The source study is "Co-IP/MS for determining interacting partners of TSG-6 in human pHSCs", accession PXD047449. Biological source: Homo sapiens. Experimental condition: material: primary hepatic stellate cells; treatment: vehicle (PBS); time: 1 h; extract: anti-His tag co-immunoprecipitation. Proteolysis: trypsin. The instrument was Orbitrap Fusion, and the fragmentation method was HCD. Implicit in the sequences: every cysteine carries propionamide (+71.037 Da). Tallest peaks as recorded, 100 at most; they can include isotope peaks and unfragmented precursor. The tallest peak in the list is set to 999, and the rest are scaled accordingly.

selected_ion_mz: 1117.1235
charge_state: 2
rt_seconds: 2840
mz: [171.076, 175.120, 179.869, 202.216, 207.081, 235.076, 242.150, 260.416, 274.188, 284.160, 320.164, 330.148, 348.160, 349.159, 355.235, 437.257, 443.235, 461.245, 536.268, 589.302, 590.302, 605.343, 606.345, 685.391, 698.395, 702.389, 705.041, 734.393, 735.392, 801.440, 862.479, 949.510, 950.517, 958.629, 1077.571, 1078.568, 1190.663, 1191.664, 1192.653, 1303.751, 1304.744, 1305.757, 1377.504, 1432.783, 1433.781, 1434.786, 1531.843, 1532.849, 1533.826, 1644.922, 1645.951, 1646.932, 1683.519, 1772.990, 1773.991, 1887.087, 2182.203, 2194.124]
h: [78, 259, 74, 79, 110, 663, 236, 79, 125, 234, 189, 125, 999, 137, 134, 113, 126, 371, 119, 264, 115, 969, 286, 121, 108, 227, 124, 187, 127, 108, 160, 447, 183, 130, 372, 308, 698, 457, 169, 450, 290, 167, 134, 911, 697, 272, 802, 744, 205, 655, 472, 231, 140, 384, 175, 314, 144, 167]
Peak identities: 175.120 -> y1; 274.188 -> y2; 437.257 -> y3; 605.343 -> y5; 734.393 -> y6; 862.479 -> y7; 949.510 -> y8; 1077.571 -> y9; 1190.663 -> y10; 1303.751 -> y11; 1432.783 -> y12; 1531.843 -> y13; 1644.922 -> y14; 1772.990 -> y15; 235.076 -> b2; 348.160 -> b3; 461.245 -> b4; 589.302 -> b5; 702.389 -> b6; 171.076 -> b2-CH4SO; 284.160 -> b3-CH4SO; 330.148 -> b3-H2O; 443.235 -> b4-H2O; 207.081 -> a2; 320.164 -> a3; 242.150 -> int LQ; 355.235 -> int LLQ; 590.302 -> b5 iso1; 606.345 -> y5 iso1; 735.392 -> y6 iso1; 950.517 -> y8 iso1; 1078.568 -> y9 iso1; 1191.664 -> y10 iso1; 1304.744 -> y11 iso1; 1305.757 -> y11 iso2; 1433.781 -> y12 iso1; 1434.786 -> y12 iso2; 1532.849 -> y13 iso1; 1773.991 -> y15 iso1
Potential peptides: {"M(+15.99)SLLQLVEILQSKEPAYVR": "high, 99%"}
Chemical formula: C100H169N25O30S; Error: +6.1 ppm; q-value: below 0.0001; Protein match: Unconventional myosin-Ic (MYO1C, O00159); Residues: 606-624; Precursor neutral mass: 2232.232 Da; Residues whose order the peaks leave open: M1-S2, P15-A16